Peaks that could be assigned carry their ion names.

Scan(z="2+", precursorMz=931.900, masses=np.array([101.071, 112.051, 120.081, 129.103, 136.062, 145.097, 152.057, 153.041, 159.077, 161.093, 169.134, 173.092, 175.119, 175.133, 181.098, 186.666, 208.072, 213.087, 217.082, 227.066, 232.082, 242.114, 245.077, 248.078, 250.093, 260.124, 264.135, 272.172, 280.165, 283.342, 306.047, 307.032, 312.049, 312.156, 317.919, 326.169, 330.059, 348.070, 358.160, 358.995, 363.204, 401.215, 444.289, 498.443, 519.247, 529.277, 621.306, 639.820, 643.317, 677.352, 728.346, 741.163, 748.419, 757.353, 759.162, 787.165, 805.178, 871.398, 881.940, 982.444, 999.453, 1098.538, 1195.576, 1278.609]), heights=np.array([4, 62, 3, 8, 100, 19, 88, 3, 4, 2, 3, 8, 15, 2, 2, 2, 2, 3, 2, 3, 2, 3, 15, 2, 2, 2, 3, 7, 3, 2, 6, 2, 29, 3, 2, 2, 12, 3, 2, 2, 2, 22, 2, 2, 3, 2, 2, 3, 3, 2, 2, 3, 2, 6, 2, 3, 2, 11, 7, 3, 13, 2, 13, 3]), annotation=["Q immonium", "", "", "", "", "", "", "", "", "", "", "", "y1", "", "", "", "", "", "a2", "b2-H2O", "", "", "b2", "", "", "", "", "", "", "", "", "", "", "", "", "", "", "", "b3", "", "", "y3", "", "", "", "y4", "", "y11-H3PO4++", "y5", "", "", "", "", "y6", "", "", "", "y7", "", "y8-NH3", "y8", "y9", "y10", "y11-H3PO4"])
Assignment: EDIET[+79.9663]PVQNNNQPER (0.99)
Elemental formula: C72H116N23O33P | Theoretical neutral mass: 1861.7844 Da | Matched intensity: 22% | Bond coverage: 11 of 14 | From protein: EDC4-like protein pdc1 beta-propeller domain-containing protein (NCU05375, V5IPU5) | Measured neutral mass: 1861.785 Da

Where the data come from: The sample derives from Neurospora crassa. The peptides result from digestion with trypsin. These spectra were measured on Q Exactive.